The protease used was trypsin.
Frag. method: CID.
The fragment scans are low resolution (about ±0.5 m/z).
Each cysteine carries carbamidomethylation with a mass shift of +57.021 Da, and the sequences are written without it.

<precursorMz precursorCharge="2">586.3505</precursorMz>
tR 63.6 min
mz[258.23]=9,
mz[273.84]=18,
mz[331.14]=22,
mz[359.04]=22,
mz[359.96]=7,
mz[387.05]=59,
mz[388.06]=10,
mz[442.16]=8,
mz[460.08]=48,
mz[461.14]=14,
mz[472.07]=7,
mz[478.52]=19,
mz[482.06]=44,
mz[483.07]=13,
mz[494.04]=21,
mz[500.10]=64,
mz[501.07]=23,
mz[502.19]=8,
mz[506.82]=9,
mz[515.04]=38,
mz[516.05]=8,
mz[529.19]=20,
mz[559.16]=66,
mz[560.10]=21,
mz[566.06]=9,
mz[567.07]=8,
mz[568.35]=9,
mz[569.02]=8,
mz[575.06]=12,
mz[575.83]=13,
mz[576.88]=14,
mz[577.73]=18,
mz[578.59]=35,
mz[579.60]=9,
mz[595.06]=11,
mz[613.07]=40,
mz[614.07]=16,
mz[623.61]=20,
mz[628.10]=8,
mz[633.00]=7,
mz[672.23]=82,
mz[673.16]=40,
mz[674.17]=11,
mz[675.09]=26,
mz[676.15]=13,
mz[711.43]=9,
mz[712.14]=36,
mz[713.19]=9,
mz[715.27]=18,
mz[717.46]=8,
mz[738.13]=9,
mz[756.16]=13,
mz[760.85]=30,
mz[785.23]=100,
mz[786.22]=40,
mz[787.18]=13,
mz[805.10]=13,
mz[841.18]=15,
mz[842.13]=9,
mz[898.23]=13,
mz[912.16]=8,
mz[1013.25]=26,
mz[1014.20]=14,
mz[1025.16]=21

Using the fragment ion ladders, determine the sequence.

The precursor is at m/z 586.3505, its charge is 2+, and its neutral mass is 1170.686 Da.

y fragments, read from the C-terminus, starting with one water and one proton (19.018):
y? 331.14: +312.12 = possibly R + R
y? 460.08: +128.94 = E
y? 559.16: +99.08 = V
y? 672.23: +113.07 = L/I
y? 785.23: +113.00 = L/I
y? 898.23: +113.00 = L/I
y? 1013.25: +115.02 = D
From the last y ion up to MH+: 158.44 = a gap consistent with A + S, or G + T

b fragments, read from the N-terminus, starting with one proton (1.007):
b? 273.84: +272.83 = a gap consistent with C(+57.02) + L/I, or S + W
b? 387.05: +113.21 = L/I
b? 500.10: +113.05 = L/I
b? 613.07: +112.97 = L/I
b? 712.14: +99.07 = V
b? 841.18: +129.04 = E
b? 912.16: +70.98 = A
The gap from the last b ion to the whole peptide (MH+, less water) is 241.52, which corresponds to a gap consistent with K/Q + L/I

Result: <158.44>DLLLVEA<241.52>, incomplete where a mass is shown. Leu and Ile weigh the same, so both are written L.

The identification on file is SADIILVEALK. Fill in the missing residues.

SA accounts for the 158.44 gap (calc. 158.069).
LK accounts for the 241.52 gap (calc. 241.179).
The whole peptide comes to 1170.686 Da, against 1170.686 measured.

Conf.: high
Interpreted peaks:
y7 785.23
y6 672.23
y5 559.16
b5 500.10
b4 387.05
y4 460.08
b5-H2O 482.06
y6 isotope 673.16
b6 613.07
y7 isotope 786.22
b7 712.14
y9 1013.25
b5 isotope 501.07
y3 331.14
a4 359.04
y5 isotope 560.10
b3 273.84
b6 isotope 614.07
b8 841.18
y4 isotope 461.14
y9 isotope 1014.20
y8 898.23
b5-H2O isotope 483.07
b6-H2O 595.06
b4 isotope 388.06
b7 isotope 713.19
b8 isotope 842.13
b9 912.16
y4-H2O 442.16
a5 472.07